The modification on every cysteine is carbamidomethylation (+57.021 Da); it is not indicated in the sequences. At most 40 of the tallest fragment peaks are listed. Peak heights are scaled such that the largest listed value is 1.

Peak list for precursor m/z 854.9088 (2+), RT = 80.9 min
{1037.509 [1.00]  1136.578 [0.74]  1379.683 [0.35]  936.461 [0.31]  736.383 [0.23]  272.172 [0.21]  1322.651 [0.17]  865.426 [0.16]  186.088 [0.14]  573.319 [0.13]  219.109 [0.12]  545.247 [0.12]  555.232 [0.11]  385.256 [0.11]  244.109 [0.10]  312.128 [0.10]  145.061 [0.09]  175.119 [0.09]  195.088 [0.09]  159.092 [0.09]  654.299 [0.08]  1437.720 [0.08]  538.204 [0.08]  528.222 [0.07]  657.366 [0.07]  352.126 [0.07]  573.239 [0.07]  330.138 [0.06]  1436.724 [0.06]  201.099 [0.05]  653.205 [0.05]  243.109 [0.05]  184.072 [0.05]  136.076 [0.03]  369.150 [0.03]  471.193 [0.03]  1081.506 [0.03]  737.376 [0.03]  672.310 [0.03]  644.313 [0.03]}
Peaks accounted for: 175.119 [y(1)] | 272.172 [y(2)] | 385.256 [y(3)] | 573.319 [y(5)] | 736.383 [y(6)] | 865.426 [y(7)] | 936.461 [y(8)] | 1037.509 [y(9)] | 1136.578 [y(10)] | 1322.651 [y(11)] | 1379.683 [y(12)] | 145.061 [b(2)] | 330.138 [b(4)] | 573.239 [b(6)] | 672.310 [b(7)] | 184.072 [b(3)-H2O] | 312.128 [b(4)-H2O] | 369.150 [b(5)-H2O] | 555.232 [b(6)-H2O] | 654.299 [b(7)-H2O] | 545.247 [a(6)] | 644.313 [a(7)] | 186.088 [int GQ] | 243.109 [int GQG] | 244.109 [int GW] | 136.076 [Imm-Y] | 159.092 [Imm-W]
Putative peptide: GSGQGWVTAEYGMLPR
Conf.: 99%
Other contenders: none found
Modified residues: none | Theoretical neutral mass: 1707.8039 Da | Mass error: -0.5 ppm | Explained intensity: 85% | Neutral mass: 1707.803 Da | Order not fixed by the main ion series: G1-S2, G3-Q4, G12-M13

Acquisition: Sampled organism(s): Paracoccus denitrificans PD1222. Conditions of this sample: strain: PD1222; material: cells; time: mid-exponential phase; extract: SDS lysate, tryptic peptides (SP3). The protease here was trypsin. Analysis was carried out on Q Exactive.